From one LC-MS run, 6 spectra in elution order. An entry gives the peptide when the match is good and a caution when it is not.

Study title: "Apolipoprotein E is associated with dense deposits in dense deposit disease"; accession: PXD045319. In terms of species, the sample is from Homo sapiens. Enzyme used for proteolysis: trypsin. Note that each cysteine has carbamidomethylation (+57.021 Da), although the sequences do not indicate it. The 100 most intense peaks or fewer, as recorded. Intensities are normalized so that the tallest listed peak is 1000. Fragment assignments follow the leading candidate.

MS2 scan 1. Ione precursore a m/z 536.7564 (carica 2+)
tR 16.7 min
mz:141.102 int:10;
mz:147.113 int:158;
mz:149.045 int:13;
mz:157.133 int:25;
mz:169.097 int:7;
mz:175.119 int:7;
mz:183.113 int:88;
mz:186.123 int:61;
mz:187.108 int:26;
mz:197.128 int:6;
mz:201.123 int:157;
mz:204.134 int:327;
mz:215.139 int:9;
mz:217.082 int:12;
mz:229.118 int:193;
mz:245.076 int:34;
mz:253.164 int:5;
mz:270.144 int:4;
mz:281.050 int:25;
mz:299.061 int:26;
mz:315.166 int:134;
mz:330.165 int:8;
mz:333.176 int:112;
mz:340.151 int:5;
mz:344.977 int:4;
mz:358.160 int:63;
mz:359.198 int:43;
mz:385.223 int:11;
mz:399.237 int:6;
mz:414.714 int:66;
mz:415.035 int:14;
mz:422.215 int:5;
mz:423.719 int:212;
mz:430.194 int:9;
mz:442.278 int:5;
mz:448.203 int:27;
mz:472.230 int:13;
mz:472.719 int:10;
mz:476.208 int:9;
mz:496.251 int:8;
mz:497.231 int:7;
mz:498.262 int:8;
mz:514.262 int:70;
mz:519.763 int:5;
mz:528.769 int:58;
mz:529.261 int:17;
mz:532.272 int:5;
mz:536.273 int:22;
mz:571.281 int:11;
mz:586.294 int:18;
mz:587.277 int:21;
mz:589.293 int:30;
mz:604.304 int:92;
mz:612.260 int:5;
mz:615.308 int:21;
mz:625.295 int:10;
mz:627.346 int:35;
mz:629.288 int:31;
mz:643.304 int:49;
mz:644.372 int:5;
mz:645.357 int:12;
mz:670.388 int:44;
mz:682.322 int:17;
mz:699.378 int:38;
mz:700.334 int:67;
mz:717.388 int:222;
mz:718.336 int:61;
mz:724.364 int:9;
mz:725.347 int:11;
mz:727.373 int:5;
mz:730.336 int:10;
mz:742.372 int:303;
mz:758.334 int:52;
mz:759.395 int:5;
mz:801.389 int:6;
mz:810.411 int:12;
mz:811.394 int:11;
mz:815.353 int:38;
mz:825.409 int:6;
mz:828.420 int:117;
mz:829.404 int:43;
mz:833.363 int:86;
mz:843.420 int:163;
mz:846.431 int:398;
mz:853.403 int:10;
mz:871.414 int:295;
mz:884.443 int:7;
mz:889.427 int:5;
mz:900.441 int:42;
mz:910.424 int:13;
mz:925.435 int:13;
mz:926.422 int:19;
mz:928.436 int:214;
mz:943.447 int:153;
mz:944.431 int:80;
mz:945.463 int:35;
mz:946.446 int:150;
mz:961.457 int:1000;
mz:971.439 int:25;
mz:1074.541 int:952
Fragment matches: nothing assigned
Sequence: not identified

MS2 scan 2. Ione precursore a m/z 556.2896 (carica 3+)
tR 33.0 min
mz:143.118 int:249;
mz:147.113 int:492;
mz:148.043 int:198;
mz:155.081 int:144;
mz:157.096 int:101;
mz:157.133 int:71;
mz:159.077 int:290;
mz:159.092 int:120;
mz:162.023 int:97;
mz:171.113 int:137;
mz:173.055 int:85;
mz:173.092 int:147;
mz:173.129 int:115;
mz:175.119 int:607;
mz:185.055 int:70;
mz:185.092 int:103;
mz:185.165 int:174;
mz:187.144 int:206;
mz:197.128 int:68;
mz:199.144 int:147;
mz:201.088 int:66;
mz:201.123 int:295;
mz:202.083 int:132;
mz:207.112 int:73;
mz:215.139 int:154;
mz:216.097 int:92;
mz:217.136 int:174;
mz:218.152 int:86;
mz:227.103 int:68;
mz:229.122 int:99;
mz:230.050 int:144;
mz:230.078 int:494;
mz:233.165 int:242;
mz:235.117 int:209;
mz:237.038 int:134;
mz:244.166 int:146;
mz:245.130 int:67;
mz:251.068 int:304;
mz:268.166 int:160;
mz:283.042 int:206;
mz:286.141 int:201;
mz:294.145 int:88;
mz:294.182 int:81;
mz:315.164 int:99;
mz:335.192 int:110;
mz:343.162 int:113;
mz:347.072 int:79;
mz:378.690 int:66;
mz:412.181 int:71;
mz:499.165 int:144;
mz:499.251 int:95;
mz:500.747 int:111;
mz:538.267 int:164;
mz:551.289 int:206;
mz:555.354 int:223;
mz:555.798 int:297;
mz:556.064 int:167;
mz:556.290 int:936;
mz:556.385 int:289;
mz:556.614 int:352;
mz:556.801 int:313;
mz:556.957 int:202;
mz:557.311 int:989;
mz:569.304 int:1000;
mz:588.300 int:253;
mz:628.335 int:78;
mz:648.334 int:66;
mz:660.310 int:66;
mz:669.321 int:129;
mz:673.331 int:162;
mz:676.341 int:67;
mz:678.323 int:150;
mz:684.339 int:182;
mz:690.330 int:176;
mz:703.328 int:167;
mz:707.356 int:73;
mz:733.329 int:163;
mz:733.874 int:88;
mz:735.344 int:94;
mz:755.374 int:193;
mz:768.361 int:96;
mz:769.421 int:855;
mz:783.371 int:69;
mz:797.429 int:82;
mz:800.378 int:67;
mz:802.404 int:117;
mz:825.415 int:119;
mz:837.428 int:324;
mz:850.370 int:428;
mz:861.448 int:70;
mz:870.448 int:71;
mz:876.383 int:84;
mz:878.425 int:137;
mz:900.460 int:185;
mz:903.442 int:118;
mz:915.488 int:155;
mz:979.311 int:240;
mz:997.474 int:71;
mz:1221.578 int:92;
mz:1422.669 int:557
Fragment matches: nothing assigned
Sequence: no confident match

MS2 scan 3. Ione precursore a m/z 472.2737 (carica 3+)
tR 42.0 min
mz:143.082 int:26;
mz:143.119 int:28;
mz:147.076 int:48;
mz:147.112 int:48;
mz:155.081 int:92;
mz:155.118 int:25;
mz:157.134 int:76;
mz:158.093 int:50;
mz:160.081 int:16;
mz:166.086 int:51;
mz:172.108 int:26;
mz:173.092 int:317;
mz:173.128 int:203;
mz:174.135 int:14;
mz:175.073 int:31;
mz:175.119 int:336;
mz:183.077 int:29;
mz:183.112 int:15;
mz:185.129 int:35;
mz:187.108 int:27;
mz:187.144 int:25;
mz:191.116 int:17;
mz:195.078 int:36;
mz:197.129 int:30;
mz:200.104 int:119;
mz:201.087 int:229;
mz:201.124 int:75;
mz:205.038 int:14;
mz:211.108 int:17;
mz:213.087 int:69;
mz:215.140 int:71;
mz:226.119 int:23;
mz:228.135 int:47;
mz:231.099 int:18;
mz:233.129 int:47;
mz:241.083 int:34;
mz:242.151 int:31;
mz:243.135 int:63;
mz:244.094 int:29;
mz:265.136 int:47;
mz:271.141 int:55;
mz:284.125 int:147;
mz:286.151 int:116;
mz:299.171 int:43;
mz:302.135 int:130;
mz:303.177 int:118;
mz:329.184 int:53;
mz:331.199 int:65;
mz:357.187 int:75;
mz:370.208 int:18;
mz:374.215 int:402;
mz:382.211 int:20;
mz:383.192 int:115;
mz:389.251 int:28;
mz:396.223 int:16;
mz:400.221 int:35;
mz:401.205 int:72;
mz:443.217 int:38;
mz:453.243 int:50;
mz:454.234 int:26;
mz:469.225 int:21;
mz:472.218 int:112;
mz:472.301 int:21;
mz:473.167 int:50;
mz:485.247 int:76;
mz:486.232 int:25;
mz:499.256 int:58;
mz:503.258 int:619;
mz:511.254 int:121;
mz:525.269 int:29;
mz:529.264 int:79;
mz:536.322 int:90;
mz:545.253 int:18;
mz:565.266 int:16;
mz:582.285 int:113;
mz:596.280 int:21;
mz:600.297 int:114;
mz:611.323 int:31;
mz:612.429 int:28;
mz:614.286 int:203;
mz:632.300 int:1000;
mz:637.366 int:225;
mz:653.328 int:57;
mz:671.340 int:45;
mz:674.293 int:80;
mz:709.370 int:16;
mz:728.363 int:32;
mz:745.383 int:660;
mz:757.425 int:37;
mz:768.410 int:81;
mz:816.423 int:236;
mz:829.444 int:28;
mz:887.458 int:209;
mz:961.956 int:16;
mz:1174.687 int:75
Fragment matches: nothing assigned
Sequence: no reliable match
Some peaks fit a peptide that may have been co-isolated: AETVQAALEEAQR/3 at m/z 472.58, with y1 175.12, b2 201.09, b3 302.14, y2 303.18, y3 374.22, b4 401.21, y4 503.26, b5 529.26, b6 600.30, y5 632.30, b7 671.34, y6 745.38, y7 816.42, y8 887.46

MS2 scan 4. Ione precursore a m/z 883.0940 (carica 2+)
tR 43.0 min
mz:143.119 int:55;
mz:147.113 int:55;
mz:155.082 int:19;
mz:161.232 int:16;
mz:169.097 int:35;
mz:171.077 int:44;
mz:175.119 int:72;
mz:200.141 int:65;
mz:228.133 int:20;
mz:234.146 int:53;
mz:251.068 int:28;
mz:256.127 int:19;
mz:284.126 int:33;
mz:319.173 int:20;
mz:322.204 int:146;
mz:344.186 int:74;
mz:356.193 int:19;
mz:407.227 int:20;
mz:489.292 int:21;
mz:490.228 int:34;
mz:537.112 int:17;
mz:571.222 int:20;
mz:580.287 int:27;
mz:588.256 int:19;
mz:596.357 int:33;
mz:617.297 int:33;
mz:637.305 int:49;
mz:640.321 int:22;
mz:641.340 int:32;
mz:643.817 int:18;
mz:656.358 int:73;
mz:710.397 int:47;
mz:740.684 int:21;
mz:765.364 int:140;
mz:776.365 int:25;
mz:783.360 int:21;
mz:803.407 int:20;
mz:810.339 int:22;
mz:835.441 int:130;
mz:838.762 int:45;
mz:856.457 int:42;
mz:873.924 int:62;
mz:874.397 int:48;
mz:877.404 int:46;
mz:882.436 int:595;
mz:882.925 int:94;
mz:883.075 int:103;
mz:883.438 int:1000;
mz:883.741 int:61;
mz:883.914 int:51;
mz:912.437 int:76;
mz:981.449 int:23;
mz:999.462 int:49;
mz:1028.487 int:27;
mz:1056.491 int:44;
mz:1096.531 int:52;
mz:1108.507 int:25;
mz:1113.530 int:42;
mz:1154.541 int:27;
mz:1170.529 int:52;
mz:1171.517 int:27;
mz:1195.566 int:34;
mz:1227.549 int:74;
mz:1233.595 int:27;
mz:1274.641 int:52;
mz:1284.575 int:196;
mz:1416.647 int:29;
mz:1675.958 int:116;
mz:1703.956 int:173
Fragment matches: nothing assigned
Sequence: unassigned

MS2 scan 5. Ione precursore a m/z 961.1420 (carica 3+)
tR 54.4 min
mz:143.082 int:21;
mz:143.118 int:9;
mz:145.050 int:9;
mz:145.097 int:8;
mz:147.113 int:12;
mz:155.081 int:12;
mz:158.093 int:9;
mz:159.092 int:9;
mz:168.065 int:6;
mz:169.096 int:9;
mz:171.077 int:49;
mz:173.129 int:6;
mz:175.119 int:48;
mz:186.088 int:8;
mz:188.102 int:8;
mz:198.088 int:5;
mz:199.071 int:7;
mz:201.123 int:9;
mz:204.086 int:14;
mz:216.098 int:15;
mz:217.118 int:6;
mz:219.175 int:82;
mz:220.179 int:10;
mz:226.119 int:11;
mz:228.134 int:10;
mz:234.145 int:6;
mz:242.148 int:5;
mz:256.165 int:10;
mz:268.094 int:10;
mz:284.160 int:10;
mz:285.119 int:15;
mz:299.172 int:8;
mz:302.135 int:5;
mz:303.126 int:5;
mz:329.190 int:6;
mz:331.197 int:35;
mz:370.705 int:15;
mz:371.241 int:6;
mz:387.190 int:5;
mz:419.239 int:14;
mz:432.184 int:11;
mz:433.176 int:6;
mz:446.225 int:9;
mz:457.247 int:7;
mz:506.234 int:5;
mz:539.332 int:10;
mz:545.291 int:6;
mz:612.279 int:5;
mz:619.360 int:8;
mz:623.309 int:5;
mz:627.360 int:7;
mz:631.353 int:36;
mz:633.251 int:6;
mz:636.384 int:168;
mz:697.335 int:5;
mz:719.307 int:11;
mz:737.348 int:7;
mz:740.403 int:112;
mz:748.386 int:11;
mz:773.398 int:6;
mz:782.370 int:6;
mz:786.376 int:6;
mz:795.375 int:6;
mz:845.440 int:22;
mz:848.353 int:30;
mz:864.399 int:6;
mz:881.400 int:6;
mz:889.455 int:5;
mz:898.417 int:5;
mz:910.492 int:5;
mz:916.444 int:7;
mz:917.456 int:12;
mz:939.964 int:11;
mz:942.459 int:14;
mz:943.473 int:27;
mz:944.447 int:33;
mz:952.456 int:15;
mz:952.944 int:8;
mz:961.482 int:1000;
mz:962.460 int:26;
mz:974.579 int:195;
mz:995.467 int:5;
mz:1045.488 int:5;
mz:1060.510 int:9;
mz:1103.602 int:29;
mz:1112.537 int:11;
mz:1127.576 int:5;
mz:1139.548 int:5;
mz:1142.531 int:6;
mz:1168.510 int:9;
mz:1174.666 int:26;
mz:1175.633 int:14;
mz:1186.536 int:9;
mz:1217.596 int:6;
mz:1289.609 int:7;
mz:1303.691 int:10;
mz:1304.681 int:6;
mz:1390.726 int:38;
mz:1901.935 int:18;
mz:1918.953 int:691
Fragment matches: nothing assigned
Sequence: no reliable match

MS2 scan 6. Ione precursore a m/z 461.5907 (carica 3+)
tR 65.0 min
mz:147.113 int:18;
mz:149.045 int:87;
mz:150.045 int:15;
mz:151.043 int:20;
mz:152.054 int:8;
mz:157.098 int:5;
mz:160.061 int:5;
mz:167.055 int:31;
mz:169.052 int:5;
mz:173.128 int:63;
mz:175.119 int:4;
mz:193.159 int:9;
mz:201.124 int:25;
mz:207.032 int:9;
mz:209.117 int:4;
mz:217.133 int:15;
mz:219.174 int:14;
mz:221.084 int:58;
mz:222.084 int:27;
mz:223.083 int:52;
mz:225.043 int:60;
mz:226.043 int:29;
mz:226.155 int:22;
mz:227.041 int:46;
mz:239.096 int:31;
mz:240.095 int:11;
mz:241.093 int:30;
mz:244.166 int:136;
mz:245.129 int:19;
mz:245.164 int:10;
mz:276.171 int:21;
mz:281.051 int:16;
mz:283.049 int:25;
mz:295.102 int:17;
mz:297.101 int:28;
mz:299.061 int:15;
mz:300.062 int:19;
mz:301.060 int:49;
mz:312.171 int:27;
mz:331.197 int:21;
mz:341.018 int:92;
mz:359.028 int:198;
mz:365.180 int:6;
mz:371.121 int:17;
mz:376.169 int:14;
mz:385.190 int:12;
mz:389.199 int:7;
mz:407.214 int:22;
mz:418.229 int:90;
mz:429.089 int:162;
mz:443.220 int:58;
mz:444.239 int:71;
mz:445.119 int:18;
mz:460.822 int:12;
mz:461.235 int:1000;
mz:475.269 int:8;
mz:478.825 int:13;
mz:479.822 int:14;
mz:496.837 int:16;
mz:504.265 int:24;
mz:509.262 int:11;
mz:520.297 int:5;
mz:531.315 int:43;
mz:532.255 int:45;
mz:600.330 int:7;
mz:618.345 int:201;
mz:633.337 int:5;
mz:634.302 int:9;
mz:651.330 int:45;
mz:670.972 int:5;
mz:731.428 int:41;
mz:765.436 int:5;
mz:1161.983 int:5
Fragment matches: nothing assigned
Sequence: no peptide assigned